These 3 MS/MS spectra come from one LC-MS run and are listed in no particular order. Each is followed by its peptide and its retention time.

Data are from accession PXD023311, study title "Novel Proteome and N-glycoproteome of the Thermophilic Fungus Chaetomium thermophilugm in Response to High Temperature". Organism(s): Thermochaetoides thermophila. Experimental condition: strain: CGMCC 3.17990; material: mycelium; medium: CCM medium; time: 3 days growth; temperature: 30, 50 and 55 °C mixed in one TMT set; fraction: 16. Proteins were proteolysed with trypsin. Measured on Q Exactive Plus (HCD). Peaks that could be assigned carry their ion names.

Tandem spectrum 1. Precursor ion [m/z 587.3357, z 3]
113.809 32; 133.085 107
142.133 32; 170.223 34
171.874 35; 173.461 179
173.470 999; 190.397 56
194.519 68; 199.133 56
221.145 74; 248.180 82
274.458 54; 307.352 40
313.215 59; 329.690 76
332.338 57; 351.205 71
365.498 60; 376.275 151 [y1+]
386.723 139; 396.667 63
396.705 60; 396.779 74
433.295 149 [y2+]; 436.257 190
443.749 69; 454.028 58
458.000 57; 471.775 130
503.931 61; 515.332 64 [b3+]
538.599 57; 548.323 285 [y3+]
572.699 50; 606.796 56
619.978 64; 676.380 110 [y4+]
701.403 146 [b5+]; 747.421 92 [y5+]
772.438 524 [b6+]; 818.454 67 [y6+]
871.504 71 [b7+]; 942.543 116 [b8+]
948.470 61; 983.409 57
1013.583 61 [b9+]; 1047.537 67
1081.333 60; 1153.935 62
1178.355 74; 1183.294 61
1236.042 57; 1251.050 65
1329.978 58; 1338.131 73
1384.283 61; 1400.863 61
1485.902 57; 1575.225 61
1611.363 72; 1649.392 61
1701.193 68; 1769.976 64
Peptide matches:
1. (tmt)-ATLDAAVAAAQN(deam)GK(tmt): firm
Retention time: 39.0 min

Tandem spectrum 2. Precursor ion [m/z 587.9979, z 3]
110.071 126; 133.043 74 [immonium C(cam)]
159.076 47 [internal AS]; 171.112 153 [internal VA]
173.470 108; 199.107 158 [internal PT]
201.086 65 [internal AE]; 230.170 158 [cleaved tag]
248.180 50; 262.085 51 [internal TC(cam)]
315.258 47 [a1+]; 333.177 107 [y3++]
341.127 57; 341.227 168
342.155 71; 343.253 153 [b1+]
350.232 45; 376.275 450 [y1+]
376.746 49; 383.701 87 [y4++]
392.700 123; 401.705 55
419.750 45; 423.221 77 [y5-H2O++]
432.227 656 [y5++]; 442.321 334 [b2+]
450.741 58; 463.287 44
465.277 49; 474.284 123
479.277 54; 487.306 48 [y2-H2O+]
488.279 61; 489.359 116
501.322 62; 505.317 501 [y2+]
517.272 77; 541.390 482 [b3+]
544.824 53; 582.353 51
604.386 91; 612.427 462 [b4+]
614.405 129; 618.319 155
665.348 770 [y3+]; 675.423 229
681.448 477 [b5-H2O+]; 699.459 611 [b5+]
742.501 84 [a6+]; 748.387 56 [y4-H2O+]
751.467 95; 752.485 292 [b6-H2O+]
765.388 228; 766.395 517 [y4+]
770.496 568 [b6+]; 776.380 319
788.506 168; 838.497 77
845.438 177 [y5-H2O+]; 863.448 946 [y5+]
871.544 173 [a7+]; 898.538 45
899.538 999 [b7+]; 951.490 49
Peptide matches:
1. (tmt)-LVVASAEPTC(cam)Q(deam)K(tmt): firm
Retention time: 18.8 min

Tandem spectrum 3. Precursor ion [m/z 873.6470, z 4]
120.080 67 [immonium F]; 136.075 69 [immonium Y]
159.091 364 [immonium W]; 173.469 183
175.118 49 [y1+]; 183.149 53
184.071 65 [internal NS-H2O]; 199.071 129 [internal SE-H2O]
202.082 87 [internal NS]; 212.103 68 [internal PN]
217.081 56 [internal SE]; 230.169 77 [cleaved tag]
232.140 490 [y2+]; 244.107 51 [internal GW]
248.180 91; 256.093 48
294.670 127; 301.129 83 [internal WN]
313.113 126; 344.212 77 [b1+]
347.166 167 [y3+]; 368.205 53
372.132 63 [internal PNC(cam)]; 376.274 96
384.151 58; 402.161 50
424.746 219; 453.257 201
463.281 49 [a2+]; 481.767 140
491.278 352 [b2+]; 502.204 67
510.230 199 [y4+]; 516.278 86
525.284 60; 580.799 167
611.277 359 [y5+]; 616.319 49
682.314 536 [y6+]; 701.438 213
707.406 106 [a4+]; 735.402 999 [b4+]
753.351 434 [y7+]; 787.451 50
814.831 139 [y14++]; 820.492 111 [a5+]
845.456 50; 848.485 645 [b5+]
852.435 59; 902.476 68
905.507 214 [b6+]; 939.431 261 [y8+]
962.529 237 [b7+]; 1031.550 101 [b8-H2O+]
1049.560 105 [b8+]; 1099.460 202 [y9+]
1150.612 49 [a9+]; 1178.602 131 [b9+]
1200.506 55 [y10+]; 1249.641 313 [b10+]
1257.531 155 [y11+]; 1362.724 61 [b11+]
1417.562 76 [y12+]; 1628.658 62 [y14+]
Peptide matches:
1. (tmt)-NFPFIGGSEAIGGWNSPNC(cam)GTC(cam)WAATYN(deam)GR: firm
Retention time: 33.2 min